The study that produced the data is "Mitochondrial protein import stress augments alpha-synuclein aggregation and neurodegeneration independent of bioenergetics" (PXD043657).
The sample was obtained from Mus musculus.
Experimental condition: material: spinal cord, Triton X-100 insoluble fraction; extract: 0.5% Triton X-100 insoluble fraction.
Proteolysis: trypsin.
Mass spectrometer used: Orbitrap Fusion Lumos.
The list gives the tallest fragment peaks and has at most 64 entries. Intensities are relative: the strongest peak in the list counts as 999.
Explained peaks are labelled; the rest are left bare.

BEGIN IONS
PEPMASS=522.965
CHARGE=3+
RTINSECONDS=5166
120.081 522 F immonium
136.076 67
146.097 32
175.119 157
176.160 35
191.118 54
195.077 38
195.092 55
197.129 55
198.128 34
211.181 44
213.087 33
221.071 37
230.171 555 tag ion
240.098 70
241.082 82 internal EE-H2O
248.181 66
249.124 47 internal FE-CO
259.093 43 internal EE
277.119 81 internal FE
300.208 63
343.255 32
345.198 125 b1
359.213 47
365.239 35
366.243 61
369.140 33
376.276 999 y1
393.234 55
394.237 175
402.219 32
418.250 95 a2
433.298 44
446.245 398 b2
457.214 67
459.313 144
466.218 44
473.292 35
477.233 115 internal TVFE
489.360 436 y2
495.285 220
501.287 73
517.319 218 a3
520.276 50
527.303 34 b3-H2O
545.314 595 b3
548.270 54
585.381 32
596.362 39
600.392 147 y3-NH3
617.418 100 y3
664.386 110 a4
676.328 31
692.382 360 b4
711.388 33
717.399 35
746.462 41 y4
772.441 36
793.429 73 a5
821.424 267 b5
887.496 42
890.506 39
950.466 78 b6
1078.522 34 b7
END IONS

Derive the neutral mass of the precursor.
1565.873 Da, from (m/z − 1.00728) × 3.

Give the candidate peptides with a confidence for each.
[+229.1629]-DTVFEEQIK[+229.1629] (almost certain)

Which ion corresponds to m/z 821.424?
The ion at m/z 821.424 is b5, corresponding to the first 5 residues (DTVFE), charge 1+.

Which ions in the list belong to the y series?
y1, y2, y3 and y4.